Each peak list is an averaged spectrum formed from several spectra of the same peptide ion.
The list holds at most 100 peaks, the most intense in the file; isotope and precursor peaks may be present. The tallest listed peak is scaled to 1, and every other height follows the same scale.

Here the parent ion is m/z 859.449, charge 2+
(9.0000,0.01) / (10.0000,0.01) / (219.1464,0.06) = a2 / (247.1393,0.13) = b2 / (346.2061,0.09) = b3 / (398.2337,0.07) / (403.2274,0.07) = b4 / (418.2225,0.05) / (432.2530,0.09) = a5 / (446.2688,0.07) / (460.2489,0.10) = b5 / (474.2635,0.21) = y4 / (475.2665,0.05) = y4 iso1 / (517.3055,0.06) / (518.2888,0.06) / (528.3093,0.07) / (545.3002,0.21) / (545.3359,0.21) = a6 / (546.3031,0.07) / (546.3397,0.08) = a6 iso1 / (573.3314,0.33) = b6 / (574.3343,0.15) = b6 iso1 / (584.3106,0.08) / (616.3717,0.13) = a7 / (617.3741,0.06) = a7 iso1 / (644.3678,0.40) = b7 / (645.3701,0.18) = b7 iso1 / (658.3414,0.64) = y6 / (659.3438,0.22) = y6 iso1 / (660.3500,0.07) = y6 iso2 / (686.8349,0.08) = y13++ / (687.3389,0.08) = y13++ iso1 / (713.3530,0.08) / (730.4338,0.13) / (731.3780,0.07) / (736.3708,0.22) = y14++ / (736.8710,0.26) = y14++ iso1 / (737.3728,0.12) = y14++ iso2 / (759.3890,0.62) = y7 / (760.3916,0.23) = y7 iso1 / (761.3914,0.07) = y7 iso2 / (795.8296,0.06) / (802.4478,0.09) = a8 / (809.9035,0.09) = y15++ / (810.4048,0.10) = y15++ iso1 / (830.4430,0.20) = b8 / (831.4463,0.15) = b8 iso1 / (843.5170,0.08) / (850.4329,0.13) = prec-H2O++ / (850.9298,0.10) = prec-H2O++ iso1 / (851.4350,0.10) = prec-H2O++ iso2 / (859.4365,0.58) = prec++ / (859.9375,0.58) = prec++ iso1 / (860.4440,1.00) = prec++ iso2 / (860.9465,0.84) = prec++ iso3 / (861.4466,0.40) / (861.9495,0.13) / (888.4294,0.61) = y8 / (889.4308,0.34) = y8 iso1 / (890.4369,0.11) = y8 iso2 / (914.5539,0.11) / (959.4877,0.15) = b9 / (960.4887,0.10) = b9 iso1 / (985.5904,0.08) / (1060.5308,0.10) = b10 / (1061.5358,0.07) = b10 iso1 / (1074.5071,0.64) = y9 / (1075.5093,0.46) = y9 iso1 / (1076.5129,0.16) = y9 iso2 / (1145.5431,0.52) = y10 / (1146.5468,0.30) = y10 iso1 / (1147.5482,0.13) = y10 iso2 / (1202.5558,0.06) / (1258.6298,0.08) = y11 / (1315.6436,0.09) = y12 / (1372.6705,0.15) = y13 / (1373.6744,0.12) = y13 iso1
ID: VFVGGLAWETPSEGLR (prob. 99%)
Chemical formula: C79H120N20O23
Order not shown by the fragments: P11-S12, E13-R16

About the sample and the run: The sample analysed here came from Zea mays. How were the ions fragmented? By CID.